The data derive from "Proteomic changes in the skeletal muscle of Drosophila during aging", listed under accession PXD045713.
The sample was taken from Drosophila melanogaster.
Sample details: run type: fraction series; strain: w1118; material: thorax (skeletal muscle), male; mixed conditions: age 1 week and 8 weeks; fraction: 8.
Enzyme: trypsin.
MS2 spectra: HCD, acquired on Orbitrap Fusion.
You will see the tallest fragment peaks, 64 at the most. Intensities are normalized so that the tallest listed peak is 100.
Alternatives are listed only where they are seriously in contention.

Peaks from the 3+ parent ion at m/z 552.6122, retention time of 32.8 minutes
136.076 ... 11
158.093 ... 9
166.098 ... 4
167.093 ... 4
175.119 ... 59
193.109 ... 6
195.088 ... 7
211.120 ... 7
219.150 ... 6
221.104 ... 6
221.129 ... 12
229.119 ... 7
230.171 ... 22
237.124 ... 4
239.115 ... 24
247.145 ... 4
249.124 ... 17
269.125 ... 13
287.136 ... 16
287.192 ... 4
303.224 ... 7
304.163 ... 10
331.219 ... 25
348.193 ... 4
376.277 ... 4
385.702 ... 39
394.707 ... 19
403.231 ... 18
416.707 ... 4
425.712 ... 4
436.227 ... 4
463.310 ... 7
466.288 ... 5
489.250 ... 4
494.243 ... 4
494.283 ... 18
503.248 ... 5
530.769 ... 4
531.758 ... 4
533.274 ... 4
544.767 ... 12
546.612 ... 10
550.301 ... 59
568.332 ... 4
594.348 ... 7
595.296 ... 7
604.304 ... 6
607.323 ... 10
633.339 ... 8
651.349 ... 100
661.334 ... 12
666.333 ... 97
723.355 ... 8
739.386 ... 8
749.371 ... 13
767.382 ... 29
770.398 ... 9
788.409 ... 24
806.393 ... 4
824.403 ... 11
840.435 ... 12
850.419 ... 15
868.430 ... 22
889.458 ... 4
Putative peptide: (+229.16)-TYGDTTHTFVER
Probability correct: 0.99
Elemental formula: C70[13C]4H111N18[15N]O24; Bond coverage: 10 of 11; From protein: 4-hydroxyphenylpyruvate dioxygenase (Hpd, Q9VPF3); Measured neutral mass: 1654.815 Da
Ion assignments: 136.076 is Y immonium | 158.093 is y1-NH3 | 175.119 is y1 | 211.120 is int(TH-CO) | 219.150 is int(FV-CO) | 221.104 is int(TH-H2O) | 221.129 is int(TF-CO) | 229.119 is int(VE) | 230.171 is cleaved tag | 239.115 is int(TH) | 247.145 is int(FV) | 249.124 is int(TF) | 287.136 is y2-NH3 | 303.224 is a1 | 304.163 is y2 | 331.219 is b1 | 348.193 is int(TFV) | 385.702 is y6-H2O 2+ | 394.707 is y6 2+ | 403.231 is y3 | 436.227 is y7-H2O 2+ | 466.288 is a2 | 494.243 is b7-H2O 2+ | 494.283 is b2 | 503.248 is b7 2+ | 533.274 is y4-NH3 | 544.767 is b8-H2O 2+ | 546.612 is p-H2O 3+ | 550.301 is y4 | 633.339 is y5-H2O | 651.349 is y5 | 666.333 is b4 | 739.386 is a5 | 749.371 is b5-H2O | 767.382 is b5 | 770.398 is y6-H2O | 788.409 is y6 | 840.435 is a6 | 850.419 is b6-H2O | 868.430 is b6 | 889.458 is y7